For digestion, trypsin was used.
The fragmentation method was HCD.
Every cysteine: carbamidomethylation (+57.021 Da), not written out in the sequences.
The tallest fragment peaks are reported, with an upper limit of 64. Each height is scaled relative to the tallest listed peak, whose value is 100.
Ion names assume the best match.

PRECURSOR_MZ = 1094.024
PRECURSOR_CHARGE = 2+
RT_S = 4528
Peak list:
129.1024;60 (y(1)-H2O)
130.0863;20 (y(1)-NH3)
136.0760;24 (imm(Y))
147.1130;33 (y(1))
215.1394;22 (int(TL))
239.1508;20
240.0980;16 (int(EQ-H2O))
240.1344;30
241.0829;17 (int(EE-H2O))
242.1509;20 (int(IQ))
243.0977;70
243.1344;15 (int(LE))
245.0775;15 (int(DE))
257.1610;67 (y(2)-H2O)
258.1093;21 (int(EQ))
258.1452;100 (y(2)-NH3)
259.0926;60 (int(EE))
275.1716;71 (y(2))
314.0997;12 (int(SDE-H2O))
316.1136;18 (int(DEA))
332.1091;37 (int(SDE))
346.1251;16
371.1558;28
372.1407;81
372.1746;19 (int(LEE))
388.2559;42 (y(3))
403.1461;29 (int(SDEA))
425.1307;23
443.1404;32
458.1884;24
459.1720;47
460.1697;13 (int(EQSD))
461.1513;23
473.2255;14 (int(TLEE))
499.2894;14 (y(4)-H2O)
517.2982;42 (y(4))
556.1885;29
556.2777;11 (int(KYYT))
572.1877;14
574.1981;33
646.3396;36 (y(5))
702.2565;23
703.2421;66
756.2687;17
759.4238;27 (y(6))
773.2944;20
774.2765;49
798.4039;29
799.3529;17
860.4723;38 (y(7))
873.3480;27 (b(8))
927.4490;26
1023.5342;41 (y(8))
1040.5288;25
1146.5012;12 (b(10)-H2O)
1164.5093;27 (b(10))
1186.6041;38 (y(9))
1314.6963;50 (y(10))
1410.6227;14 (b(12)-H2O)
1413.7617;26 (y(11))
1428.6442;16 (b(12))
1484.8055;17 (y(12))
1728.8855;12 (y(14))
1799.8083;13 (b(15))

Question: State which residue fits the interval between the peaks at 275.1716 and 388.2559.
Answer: gap=113.0843; residue=leucine or isoleucine (L/I); residue mass=113.0841

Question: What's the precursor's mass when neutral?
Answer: The value is 2186.033 Da, the product of (m/z − 1.00728) and 2.

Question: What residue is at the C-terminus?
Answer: Lysine (K)

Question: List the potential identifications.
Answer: (carb)-AEQSDEAVKYYTLEEIQK, probability 99%